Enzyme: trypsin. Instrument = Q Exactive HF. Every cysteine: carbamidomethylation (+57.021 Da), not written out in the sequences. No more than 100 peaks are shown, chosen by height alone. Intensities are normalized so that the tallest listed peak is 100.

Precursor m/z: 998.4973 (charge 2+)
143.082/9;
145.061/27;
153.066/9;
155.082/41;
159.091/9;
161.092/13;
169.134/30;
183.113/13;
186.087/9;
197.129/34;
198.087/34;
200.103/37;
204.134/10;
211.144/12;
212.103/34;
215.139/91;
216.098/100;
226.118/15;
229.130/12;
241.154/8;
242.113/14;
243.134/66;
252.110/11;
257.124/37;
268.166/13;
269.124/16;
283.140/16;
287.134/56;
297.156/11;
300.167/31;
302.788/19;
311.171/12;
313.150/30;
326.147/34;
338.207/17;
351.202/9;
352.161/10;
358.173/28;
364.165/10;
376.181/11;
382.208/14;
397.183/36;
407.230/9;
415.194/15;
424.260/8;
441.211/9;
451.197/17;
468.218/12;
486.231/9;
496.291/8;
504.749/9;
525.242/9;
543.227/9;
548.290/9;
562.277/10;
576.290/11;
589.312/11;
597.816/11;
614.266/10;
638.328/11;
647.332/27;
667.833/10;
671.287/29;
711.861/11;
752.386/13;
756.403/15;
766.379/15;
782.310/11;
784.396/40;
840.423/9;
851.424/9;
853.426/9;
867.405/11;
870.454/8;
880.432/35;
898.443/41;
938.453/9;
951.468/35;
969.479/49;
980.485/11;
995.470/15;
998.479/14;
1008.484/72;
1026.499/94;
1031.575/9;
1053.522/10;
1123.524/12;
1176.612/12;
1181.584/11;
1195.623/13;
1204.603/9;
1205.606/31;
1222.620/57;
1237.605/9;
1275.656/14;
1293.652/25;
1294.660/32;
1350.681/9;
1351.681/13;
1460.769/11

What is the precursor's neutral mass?
Subtract 1.00728 from the m/z and multiply the result by 2: 1994.980 Da.

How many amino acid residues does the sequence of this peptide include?
Its length is 23 residues.

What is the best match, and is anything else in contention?
EILSGFHNAGPVAGAGAASGAAA (99%)

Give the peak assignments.
m/z 143.082: y2-H2O+
m/z 161.092: y2+
m/z 186.087: internal GAG
m/z 198.087: internal ASG-H2O
m/z 200.103: internal AGA
m/z 215.139: a2+
m/z 216.098: internal ASG
m/z 226.118: internal AGP
m/z 243.134: b2+
m/z 257.124: internal AGAG
m/z 268.166: internal PVA
m/z 287.134: internal GAAS
m/z 338.207: b3-H2O+
m/z 358.173: y5-H2O+
m/z 376.181: y5+
m/z 562.277: b11++
m/z 638.328: b13-H2O++
m/z 647.332: b6+
m/z 756.403: a7+
m/z 766.379: b7-H2O+
m/z 784.396: b7+
m/z 880.432: b8-H2O+
m/z 898.443: b8+
m/z 951.468: b9-H2O+
m/z 969.479: b9+
m/z 1008.484: b10-H2O+
m/z 1026.499: b10+
m/z 1204.603: b12-H2O+
m/z 1205.606: b12-NH3+
m/z 1222.620: b12+
m/z 1275.656: b13-H2O+
m/z 1293.652: b13+
m/z 1294.660: b13+ isotope
m/z 1350.681: b14+
m/z 1351.681: b14+ isotope

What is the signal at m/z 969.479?
m/z 969.479 is assigned as b9+, that is, the first 9 residues (EILSGFHNA), charge 1+.

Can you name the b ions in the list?
b2, b6, b7, b8, b9, b10, b11, b12, b13 and b14.

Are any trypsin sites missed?
The peptide contains none.

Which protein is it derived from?
Large ribosomal subunit protein P1B (RPP1B, P10622), residues 55 to 77.